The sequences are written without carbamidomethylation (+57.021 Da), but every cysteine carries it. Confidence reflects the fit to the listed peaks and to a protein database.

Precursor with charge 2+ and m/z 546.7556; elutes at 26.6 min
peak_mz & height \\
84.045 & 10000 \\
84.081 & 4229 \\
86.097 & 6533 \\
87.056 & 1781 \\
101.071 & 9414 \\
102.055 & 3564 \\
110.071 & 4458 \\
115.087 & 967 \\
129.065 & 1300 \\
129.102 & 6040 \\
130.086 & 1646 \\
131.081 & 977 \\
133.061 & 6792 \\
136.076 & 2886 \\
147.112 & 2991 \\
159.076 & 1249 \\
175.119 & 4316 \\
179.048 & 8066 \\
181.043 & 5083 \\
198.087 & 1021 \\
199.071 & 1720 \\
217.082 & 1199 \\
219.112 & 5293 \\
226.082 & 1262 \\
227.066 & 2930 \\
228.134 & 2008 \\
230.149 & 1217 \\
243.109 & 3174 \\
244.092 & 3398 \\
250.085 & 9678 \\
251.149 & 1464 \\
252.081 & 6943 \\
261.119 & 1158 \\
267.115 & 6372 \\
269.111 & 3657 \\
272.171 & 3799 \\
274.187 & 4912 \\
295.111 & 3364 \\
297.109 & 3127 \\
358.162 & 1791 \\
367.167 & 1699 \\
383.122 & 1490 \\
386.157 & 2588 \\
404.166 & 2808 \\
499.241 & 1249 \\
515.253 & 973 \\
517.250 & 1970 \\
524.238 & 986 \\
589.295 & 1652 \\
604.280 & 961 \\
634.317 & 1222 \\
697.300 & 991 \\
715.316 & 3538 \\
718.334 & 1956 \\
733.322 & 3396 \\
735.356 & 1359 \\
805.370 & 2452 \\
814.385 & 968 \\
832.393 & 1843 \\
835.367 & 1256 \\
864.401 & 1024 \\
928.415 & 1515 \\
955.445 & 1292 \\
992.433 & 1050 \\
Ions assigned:
ion	m/z
y1 +N	133.061
y2 +Q	261.119
b3 +EHH	404.166
b4 +L	517.250
b5 +S	604.280
b6 +E	733.322
b6++	367.167
b7 +V	832.393
y2-H2O	243.109
y2-NH3	244.092
b3-H2O	386.157
b4-H2O	499.241
b6-H2O	715.316
b6-H2O++	358.162
b7-H2O	814.385
a1	102.055
Imm-E-H2O	84.045
Imm-L/I	86.097
Imm-N	87.056
Imm-Q	101.071
Imm-H	110.071
Proposed peptides:
#1 EHHLSEVQN [almost certain, 99%]
PTMs: none
Molecular formula: C45H69N15O17
Calculated monoisotopic mass: 1091.4996 Da
Mass error: -2.7 ppm
Cleavages seen: 6 of 8
Protein: Isocitrate dehydrogenase [NAD] subunit, mitochondrial (Idh3b, Q91VA7)
Protein positions: 81-89
Neutral mass: 1091.497 Da

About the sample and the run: Sample origin: Mus musculus. The sample: genotype: wild type. Proteins were subjected to digestion with trypsin. The measurements used Q Exactive Plus as the mass spectrometer and HCD for fragmentation.